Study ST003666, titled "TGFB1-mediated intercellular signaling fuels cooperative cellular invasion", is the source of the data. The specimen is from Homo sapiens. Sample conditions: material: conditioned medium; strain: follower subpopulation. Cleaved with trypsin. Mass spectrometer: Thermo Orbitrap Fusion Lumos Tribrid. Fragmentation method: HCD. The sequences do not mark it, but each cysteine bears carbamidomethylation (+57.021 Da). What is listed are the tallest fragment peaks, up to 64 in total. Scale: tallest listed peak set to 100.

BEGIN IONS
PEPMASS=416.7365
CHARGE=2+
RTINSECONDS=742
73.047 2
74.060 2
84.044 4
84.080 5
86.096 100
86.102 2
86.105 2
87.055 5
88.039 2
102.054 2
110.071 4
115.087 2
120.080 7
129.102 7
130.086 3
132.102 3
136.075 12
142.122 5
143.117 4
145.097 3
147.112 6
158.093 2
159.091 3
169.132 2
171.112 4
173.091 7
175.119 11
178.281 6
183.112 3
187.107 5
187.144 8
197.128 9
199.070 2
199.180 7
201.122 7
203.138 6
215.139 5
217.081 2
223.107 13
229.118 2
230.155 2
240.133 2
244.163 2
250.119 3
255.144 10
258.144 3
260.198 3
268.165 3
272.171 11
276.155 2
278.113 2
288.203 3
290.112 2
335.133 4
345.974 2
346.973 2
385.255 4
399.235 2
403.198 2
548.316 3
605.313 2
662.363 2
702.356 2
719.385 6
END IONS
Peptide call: LGNYIPR (0.99)
Elemental formula: C38H61N11O10 | Precursor mass error: -2.2 ppm | Intensity explained: 51% | Cleavages seen: 6 of 6 | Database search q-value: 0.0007 | Protein: Procollagen-lysine,2-oxoglutarate 5-dioxygenase 1 (PLOD1, Q02809) | Species: Homo sapiens | Residues whose order the peaks leave open: none
Interpreted peaks: 86.096 [Imm-L/I], 136.075 [Imm-Y], 272.171 [y2], 175.119 [y1], 255.144 [y2-NH3], 719.385 [y6], 87.055 [Imm-N], 143.117 [a2], 335.133 [GNY internal], 385.255 [y3], 171.112 [b2], 548.316 [y4], 250.119 [NY-CO internal], 278.113 [NY internal], 662.363 [y5], 158.093 [y1-NH3], 702.356 [y6-NH3]